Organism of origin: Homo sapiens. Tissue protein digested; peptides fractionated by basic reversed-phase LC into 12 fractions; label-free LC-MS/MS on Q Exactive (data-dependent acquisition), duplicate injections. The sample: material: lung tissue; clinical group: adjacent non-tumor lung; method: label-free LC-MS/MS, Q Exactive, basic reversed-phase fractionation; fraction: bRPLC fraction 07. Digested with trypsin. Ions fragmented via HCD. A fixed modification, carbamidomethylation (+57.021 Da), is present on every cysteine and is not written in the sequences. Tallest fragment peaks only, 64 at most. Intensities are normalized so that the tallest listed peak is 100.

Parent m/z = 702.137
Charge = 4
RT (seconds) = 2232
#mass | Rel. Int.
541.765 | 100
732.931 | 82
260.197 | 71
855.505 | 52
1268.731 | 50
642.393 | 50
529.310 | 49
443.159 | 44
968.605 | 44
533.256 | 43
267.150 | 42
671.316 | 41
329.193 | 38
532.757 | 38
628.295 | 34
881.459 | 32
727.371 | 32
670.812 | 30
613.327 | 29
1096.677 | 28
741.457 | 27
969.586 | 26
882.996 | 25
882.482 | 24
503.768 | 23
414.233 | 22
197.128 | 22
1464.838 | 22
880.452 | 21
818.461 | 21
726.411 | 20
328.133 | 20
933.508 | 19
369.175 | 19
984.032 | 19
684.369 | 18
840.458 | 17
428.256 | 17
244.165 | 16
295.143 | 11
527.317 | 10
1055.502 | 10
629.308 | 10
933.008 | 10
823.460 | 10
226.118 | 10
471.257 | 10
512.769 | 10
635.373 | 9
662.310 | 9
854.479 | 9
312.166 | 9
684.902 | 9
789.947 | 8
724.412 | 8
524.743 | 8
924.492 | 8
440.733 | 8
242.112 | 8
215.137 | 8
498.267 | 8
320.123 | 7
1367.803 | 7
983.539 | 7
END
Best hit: [Carbamyl]-AAQKADVLTTGAGNPVGDKLNVITVGPR
Chance of being right: 0.99
Calculated mass: 2804.5145 Da
Protein match: Catalase (CAT, P04040)
Protein positions: 20-47
Organism: Homo sapiens
Fragment assignments:
197.128	internal PV
215.137	internal LT
312.166	y3-17
329.193	y3
369.175	internal PVGD
414.233	internal KADV
428.256	y4
471.257	b9(2+)
512.769	b10-18(2+)
529.310	y5
613.327	b19(3+)
628.295	b6
642.393	y6
724.412	y14-17(2+)
727.371	b7
732.931	y14(2+)
741.457	y7
789.947	y15(2+)
818.461	y16(2+)
840.458	b8
855.505	y8
882.482	y18(2+)
924.492	b9-17
933.008	y19(2+)
933.508	y19(2+) isotope
983.539	y20(2+)
1096.677	y10
1268.731	y12
1367.803	y13
1464.838	y14